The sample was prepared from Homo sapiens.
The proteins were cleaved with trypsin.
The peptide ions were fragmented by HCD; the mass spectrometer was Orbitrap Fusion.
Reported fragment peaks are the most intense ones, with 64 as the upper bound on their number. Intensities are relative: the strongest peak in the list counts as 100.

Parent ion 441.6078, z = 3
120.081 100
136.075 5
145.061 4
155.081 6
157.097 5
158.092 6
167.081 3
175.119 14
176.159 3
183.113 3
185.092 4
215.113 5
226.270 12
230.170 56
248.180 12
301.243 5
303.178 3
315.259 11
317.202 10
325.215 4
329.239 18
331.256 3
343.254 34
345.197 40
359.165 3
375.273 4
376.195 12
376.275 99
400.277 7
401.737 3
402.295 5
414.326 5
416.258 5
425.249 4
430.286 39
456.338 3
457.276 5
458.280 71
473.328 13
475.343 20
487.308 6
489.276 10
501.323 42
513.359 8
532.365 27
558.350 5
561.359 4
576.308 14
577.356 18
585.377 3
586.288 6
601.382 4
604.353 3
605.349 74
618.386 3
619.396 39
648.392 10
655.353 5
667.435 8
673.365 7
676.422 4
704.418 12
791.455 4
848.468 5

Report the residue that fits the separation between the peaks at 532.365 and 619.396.
The gap is 87.031, which matches serine (S), residue mass 87.032.

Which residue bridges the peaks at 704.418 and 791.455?
The step is 87.037; serine (S) has residue mass 87.032 and matches it.

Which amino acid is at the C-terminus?
That is lysine (K).

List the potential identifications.
#1 [TMT6plex]-DIFVSGVK[TMT6plex] [99%]

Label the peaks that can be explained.
376.28 y1; 475.34 y2; 532.37 y3; 619.40 y4; 345.20 b1; 458.28 b2; 605.35 b3; 704.42 b4; 791.46 b5; 848.47 b6; 601.38 y4-18; 317.20 a1; 430.29 a2; 577.36 a3; 676.42 a4; 145.06 int SG; 157.10 int GV; 120.08 immonium F; 230.17 whole tag

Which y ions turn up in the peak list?
y1, y2, y3 and y4.

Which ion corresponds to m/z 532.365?
m/z: 532.365 | Ion: y3 | Description: the last 3 residues (GVK), charge 1+